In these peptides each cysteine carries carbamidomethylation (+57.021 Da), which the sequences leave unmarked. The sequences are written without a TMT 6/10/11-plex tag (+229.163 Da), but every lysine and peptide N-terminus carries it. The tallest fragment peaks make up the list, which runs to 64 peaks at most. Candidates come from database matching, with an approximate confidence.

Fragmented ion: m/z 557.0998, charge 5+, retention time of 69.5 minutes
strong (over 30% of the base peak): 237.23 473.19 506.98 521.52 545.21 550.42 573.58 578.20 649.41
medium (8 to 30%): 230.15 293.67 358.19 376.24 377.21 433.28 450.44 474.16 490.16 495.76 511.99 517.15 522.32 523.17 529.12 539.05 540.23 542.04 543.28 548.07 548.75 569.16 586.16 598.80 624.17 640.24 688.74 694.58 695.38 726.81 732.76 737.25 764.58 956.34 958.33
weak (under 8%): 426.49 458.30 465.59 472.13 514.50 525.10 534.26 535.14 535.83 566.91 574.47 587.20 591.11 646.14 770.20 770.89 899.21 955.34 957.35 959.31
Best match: QPPPDSSEETPPTTQNFIIPK (confidence 90%)
Mods: only the fixed ones; Calculated monoisotopic mass: 2780.4638 Da; Error: -0.4 ppm; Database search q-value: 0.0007; Species: Mus musculus; Neutral mass: 2780.463 Da
Annotation:
y2++	237.23
y3++	293.67
b1	358.19
y1	376.24
y2	473.19
y2 iso1	474.16
b4 or b10++	649.41
y10++	694.58
b5	764.58

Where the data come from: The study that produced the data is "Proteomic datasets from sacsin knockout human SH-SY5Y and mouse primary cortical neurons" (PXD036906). The sample comes from Mus musculus. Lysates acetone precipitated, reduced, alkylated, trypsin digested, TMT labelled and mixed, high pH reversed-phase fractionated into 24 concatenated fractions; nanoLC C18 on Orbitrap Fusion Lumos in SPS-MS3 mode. The sample was digested using trypsin. Acquired with CID fragmentation. Fragment m/z values are accurate only to about 0.5.